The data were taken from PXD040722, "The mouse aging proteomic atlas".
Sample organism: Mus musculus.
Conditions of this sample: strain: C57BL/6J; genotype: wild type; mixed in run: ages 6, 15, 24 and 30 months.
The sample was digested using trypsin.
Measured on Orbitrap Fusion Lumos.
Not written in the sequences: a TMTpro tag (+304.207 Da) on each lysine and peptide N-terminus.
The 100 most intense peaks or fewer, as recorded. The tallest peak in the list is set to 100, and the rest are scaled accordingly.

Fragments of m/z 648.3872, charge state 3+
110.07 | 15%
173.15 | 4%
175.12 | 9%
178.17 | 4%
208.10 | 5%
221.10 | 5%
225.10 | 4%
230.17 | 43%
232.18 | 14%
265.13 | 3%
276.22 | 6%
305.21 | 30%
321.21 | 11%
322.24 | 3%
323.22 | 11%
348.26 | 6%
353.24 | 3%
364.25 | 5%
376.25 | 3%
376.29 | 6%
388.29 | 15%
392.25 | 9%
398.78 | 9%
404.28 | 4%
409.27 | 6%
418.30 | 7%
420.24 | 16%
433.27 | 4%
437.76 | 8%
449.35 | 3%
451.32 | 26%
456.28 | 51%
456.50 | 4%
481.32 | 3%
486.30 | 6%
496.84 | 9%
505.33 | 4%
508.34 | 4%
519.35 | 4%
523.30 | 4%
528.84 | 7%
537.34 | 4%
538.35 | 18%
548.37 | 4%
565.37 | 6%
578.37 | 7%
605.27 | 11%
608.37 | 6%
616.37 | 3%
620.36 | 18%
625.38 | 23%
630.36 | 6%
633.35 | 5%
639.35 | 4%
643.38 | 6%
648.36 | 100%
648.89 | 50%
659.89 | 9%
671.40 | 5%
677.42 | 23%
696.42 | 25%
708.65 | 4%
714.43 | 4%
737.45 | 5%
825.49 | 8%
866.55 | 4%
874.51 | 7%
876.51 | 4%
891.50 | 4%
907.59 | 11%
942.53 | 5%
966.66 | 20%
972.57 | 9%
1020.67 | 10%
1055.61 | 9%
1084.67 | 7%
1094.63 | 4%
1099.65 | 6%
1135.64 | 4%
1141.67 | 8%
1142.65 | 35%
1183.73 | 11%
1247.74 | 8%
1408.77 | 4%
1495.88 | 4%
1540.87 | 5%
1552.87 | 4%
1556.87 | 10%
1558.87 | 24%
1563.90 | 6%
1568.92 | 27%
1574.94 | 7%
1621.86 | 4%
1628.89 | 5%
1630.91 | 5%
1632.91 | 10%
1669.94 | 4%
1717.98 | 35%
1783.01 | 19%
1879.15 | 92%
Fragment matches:
  305.21 tag ion
  364.25 a1
  392.25 b1
  451.32 y1
  486.30 b3++
  538.35 y2
  625.38 y3
  659.89 b6++
  696.42 y4
  907.59 b3-CH4SO
  972.57 y6
  1020.67 b4-CH4SO
  1055.61 y7-CH4SO
  1084.67 b4
  1183.73 b5-CH4SO
  1247.74 b5
Top candidate: SKM(ox)IYASSK
Probability: 90%
Modified residues: oxidation on M3 | Formula: C68[13C]21H150N14[15N]6O24S | Matched intensity: 18% | Bond coverage: 7 of 8 | Neutral mass: 1942.140 Da